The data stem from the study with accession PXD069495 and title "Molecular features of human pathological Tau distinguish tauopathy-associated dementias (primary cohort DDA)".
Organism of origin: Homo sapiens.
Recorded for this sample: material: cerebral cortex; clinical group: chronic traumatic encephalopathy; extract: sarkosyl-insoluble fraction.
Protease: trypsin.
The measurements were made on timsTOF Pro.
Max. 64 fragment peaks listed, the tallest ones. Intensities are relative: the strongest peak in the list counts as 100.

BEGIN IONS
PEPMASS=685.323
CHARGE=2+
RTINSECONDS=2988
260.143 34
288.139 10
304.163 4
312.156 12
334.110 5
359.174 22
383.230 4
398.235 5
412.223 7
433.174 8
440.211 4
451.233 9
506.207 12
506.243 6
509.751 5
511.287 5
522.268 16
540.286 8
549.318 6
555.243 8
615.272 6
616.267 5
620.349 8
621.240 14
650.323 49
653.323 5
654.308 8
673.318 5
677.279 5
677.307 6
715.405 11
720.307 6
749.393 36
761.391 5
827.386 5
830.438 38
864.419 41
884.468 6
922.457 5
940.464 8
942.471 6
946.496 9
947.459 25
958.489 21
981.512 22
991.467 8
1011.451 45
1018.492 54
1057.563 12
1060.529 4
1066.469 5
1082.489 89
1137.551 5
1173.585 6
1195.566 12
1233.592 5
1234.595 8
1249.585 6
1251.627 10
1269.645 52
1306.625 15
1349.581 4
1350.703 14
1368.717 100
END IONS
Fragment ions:
304.163	y2 +ER
451.233	y3 +F
522.268	y4 +A
650.323	y5 +Q
749.393	y6 +V
864.419	y7 +D
1011.451	y8 +M[Oxidation]
1082.489	y9 +A
1195.566	y10 +L
288.139	b2 +C[Propionamide]L
359.174	b3 +A
506.207	b4 +M[Oxidation]
621.240	b5 +D
720.307	b6 +V
1066.469	b9 +QAF
947.459	y8-CH4SO
1018.492	y9-CH4SO
260.143	a2
433.174	int(AM[Oxidation]DV)
Sequence: C[Propionamide]LAM[Oxidation]DVQAFER
Confidence in the match: firm, 99%
Alternatives: -
Formula: C57H92N16O19S2
Monoisotopic mass: 1368.6166 Da
Share of listed intensity explained: 49%
Backbone bonds with an ion: 9 of 10
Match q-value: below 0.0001
Organism: Homo sapiens
Neutral mass: 1368.631 Da